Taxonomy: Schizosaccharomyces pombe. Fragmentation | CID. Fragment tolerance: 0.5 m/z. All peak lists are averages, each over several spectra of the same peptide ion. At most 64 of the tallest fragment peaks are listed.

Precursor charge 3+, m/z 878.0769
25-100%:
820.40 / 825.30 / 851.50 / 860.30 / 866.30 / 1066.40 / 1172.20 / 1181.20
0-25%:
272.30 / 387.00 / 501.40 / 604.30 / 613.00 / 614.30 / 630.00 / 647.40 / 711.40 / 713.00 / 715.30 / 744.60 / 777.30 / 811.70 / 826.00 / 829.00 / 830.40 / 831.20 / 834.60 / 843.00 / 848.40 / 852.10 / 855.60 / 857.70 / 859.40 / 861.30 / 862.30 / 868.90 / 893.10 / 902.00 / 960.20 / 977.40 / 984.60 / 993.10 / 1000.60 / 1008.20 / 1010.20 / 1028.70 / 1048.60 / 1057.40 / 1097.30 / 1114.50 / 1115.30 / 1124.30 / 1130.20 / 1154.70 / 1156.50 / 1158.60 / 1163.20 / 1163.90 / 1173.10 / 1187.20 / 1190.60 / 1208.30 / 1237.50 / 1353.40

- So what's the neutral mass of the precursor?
  2631.209 Da = 3 × (m/z − 1.00728).

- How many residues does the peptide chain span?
  Residues: 22.

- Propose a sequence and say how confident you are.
  QLLEYDSQFTQANTYDTLNDPR
Chance of being right: 99%

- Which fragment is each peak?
  272.30: y2 | 387.00: y3 | 614.30: y5 | 647.40: b5 | 713.00: b12^2+ | 715.30: y6 | 820.40: b14^2+ | 830.40: y7 | 902.00: b15^2+ | 960.20: b8-NH3 | 977.40: b8 | 993.10: y17^2+ or y8 | 1010.20: b17^2+ | 1057.40: b18-H2O^2+ | 1066.40: b18^2+ | 1114.50: b19-H2O^2+ | 1124.30: b9 | 1172.20: b20-H2O^2+ | 1181.20: b20^2+ | 1208.30: y10 | 1353.40: b11